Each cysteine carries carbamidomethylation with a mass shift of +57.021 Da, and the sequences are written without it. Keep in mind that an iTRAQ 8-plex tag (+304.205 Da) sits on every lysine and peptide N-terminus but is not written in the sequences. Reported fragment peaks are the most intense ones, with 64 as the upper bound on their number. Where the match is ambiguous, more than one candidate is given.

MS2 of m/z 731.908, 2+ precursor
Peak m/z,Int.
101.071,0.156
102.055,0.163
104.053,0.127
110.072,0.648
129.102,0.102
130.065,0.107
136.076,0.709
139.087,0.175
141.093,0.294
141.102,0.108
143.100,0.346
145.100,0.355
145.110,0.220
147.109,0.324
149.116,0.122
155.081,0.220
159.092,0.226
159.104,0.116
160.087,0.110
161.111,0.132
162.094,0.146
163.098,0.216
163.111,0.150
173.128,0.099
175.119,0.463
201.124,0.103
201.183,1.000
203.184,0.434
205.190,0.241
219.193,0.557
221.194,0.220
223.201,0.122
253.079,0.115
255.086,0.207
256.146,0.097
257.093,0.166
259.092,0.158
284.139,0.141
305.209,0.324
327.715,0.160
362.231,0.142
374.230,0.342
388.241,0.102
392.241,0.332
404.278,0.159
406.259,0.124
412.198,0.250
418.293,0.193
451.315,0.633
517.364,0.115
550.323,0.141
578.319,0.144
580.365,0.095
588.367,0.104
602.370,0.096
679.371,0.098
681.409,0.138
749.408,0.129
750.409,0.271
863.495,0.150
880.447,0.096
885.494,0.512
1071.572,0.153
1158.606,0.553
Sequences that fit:
1) SWPWQVSLR, good, 95%
Matched intensity: 19% | Bonds covered: 4 of 8 | Measured neutral mass: 1461.801 Da | Specificity: one end was not made by the enzyme | Residues the ladder does not order: P3-W4, Q5-L8
Matched peaks: immonium Q 101.071; immonium W 159.092; y1+ 175.119; b1+ 392.241; a2+ 550.323; b2+ 578.319; y5+ 602.370; y7+ 885.494; y8+ 1071.572; b7-NH3+ 1158.606

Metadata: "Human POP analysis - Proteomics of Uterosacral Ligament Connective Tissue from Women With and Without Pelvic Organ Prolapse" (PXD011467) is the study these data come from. The biological material was derived from Homo sapiens. Sample conditions: material: uterosacral ligament connective tissue. Proteins were proteolysed with trypsin. What were the spectra measured on? Q Exactive.